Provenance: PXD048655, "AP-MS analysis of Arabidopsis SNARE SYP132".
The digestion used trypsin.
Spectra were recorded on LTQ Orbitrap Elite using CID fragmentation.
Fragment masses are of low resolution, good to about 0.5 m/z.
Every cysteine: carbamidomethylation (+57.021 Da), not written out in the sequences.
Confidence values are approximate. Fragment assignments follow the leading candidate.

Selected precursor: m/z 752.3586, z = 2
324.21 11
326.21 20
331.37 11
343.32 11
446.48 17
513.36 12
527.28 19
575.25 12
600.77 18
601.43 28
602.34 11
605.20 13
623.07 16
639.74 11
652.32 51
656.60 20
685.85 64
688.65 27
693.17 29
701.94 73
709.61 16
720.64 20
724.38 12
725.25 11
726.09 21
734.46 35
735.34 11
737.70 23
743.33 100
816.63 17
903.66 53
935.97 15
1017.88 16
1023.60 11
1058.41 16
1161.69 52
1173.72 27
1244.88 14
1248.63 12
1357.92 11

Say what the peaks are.
331.37 y3 +ALK | 446.48 y4 +D | 656.60 y6 +PI | 816.63 y7 +C | 903.66 y8 +S | 1017.88 y9 +N | 1161.69 y11 +SG | 1248.63 y12 +S | 701.94 y14++ +PG | 343.32 b4 | 601.43 b7 +SGN | 688.65 b8 +S | 1058.41 b11 +CPI | 1173.72 b12 +D | 1244.88 b13 +A | 1357.92 b14 +L | 693.17 y14-H2O++ | 743.33 precursor-H2O++ | 602.34 b7 isotope

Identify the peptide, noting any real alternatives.
TPGSSGNSCPIDALK (prob. 0.99)

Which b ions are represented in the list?
b4, b7, b8, b11, b12, b13 and b14.

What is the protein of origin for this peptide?
pEARLI1-like lipid transfer protein 1 (AZI1, Q9SU35), residues 70 to 84.

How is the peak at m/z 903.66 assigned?
m/z 903.66 corresponds to y8, i.e. the last 8 residues (SCPIDALK), charge 1+.